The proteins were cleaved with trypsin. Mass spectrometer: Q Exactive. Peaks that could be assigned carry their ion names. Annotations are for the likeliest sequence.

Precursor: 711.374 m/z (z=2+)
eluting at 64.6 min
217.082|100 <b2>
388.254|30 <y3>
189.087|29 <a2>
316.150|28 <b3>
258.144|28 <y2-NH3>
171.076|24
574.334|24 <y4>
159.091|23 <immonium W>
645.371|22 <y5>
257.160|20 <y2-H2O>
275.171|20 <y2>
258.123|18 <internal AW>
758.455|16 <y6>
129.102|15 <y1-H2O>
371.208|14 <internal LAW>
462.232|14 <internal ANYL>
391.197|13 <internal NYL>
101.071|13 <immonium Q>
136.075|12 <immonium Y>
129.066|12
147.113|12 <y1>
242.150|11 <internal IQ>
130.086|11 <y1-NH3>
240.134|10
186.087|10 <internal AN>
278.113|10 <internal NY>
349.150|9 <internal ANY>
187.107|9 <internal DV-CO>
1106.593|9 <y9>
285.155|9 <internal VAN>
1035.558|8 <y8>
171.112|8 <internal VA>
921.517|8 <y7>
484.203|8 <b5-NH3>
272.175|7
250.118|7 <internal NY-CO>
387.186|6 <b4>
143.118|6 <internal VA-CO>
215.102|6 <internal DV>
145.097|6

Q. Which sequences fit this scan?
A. TDVANYLAWIQK - 99%

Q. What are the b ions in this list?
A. b2, b3 and b4.

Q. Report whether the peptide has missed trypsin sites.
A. Missed cleavages: none.

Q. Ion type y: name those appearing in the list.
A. y1, y2, y3, y4, y5, y6, y7, y8 and y9.

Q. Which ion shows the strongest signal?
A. You are looking at b2 at m/z 217.082, which corresponds to the first 2 residues (TD), charge 1+.